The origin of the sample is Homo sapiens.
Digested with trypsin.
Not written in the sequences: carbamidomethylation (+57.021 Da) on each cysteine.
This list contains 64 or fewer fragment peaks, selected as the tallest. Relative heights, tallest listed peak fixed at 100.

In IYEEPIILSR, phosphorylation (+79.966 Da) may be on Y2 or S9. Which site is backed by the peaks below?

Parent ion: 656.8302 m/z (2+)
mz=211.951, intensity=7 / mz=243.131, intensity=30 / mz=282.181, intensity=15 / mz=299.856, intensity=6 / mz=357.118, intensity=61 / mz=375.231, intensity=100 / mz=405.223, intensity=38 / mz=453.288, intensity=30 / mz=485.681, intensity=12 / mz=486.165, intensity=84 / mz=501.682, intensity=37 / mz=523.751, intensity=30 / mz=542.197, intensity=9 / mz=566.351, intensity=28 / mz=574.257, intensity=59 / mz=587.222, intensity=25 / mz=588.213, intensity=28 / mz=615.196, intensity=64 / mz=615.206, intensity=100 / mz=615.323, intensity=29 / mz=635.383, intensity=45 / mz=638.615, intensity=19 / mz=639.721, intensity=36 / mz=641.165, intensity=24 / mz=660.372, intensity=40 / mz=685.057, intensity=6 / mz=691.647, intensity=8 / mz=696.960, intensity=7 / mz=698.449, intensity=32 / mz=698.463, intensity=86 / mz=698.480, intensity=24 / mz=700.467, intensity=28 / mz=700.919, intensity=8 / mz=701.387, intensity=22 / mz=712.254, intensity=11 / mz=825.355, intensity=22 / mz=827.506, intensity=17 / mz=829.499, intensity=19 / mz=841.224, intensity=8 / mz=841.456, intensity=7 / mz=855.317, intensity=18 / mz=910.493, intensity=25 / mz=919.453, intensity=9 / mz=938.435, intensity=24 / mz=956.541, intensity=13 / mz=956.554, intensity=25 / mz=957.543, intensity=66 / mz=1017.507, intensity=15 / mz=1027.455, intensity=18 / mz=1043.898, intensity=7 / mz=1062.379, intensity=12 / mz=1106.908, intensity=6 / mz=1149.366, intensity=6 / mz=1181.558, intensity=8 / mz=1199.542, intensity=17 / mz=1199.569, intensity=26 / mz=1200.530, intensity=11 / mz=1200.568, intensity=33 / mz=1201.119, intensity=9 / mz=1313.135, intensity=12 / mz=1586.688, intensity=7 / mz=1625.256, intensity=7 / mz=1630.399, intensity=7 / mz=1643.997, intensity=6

The site is Y2, that is, IY(ph)EEPIILSR. y3 at 375.231, b3 at 486.165 and b4 at 615.206: consistent with Y2, not with S9.

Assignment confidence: 99%
Ions assigned:
  375.231 y3
  615.206 b4
  486.165 b3
  357.118 b2
  1200.568 y9 13C
  698.449 y6
  1199.569 y9
  938.435 b7
  825.355 b6
  827.506 y7
  956.541 y8
  712.254 b5
  1181.558 y9-H2O